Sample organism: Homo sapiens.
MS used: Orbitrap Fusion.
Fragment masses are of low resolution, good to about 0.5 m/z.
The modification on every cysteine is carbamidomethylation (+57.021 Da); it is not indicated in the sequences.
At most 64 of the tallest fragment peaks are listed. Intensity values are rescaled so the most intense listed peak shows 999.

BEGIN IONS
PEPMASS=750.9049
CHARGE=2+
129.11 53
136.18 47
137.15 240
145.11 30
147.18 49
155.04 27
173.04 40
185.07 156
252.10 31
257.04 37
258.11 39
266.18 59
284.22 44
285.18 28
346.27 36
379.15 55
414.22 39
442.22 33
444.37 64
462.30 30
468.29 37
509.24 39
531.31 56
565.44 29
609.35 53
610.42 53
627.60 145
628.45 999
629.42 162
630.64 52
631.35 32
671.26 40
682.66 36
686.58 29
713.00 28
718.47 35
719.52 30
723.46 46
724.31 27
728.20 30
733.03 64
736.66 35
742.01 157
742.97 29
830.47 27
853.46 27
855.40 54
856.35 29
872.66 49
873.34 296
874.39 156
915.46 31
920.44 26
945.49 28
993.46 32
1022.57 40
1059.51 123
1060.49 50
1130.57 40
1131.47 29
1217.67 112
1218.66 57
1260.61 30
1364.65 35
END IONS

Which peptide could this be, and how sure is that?
K[+8.0142]FSAGGDSDPPLK[+8.0142]R[+10.0083] - almost certain

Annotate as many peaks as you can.
| m/z | ion |
|---|---|
| 185.07 | y1 |
| 266.18 | b2-18 |
| 284.22 | b2 |
| 414.22 | a4 |
| 442.22 | b4 |
| 531.31 | y4 |
| 609.35 | y12^2 |
| 610.42 | y5-18 |
| 628.45 | y5 |
| 629.42 | y5 13C |
| 671.26 | b7 |
| 742.01 | p-18^2 |
| 830.47 | y7 |
| 855.40 | b9-18 |
| 873.34 | b9 |
| 874.39 | b9 13C |
| 945.49 | y8 |
| 1059.51 | y10 |
| 1060.49 | y10 13C |
| 1130.57 | y11 |
| 1131.47 | y11 13C |
| 1217.67 | y12 |
| 1218.66 | y12 13C |
| 1364.65 | y13 |

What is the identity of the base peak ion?
That peak, m/z 628.45, is y5: the last 5 residues (PPLKR), charge 1+.